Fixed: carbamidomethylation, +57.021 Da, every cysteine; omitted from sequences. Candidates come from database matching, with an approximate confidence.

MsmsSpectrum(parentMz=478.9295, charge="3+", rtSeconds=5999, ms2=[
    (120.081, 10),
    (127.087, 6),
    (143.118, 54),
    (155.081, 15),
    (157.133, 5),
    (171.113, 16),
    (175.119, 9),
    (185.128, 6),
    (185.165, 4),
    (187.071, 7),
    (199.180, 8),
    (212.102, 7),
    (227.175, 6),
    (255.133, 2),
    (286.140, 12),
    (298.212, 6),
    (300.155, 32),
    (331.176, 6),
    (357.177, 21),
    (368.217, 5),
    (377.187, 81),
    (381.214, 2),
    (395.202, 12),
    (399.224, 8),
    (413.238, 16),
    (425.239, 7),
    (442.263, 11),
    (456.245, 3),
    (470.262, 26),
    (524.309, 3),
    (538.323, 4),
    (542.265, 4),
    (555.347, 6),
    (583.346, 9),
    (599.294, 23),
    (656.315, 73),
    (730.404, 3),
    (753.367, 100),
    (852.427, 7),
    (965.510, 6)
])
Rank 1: GLDAILVPGGFGYR - almost certain
Mods: none; Molecular formula: C67H103N17O18; Calculated mass: 1433.7667 Da; Precursor mass error: -0.0 ppm; Share of listed intensity explained: 90%; Bond coverage: 10 of 13; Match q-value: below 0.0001; Source protein: CTP synthase (pyrG, P0A7E7)
Fragment annotation:
120.081 → immonium F
127.087 → internal PG-CO
143.118 → a2
155.081 → internal PG
157.133 → internal AI-CO
171.113 → b2
175.119 → y1
185.128 → internal AI
187.071 → internal DA
199.180 → internal IL-CO
212.102 → internal PGG
227.175 → internal IL
286.140 → b3
298.212 → internal AIL
300.155 → internal LDA
357.177 → b4
377.187 → y7++
395.202 → y3
413.238 → internal LDAI
442.263 → a5
470.262 → b5
555.347 → a6
583.346 → b6
599.294 → y5
656.315 → y6
753.367 → y7

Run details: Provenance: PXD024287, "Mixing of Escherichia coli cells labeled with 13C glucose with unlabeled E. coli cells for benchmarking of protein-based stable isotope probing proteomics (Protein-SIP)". organism=Escherichia coli. Recorded for this sample: strain: K-12; material: cell pellet; medium: M9 minimal medium with glucose. The proteins underwent trypsin digestion. Instrument = Q Exactive Plus; fragmentation = HCD.